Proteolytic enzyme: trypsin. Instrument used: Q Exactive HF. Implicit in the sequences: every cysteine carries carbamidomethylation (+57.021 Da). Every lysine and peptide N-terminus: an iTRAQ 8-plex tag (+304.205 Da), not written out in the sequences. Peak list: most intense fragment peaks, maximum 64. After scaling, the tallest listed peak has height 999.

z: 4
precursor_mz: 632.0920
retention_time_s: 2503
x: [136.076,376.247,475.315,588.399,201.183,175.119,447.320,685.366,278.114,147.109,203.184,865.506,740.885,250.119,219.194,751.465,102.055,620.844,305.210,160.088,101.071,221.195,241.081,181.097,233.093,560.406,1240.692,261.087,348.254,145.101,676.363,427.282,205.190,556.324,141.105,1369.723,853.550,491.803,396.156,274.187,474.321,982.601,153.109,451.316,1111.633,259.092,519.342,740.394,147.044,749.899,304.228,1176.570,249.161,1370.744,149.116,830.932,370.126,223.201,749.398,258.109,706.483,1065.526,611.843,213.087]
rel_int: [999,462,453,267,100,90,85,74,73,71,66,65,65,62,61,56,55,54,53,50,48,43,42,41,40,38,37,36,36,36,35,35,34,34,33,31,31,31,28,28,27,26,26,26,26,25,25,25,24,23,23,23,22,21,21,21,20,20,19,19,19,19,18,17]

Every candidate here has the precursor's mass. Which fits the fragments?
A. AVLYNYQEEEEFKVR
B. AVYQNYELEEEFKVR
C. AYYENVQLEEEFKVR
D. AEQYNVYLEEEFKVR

The answer is A. Compare the matched b and y ions: 20 for A, 13 for B, 12 for C and 12 for D.

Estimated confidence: 0.99
Interpreted peaks: 175.12 (y(1)); 274.19 (y(2)); 706.48 (y(3)); 853.55 (y(4)); 427.28 (y(4)^2+); 982.60 (y(5)); 491.80 (y(5)^2+); 1111.63 (y(6)); 556.32 (y(6)^2+); 1240.69 (y(7)); 620.84 (y(7)^2+); 1369.72 (y(8)); 685.37 (y(8)^2+); 749.40 (y(9)^2+); 830.93 (y(10)^2+); 376.25 (b(1)); 475.32 (b(2)); 588.40 (b(3)); 751.47 (b(4)); 865.51 (b(5)); 611.84 (y(7)-H2O^2+); 676.36 (y(8)-H2O^2+); 740.39 (y(9)-H2O^2+); 740.89 (y(9)-NH3^2+); 348.25 (a(1)); 447.32 (a(2)); 560.41 (a(3)); 241.08 (EE-H2O internal); 250.12 (YN-CO internal); 258.11 (QE internal); 259.09 (EE internal); 278.11 (YN internal); 101.07 (immonium Q); 102.06 (immonium E); 136.08 (immonium Y); 305.21 (tag ion); 749.90 (y(9)^2+ 13C)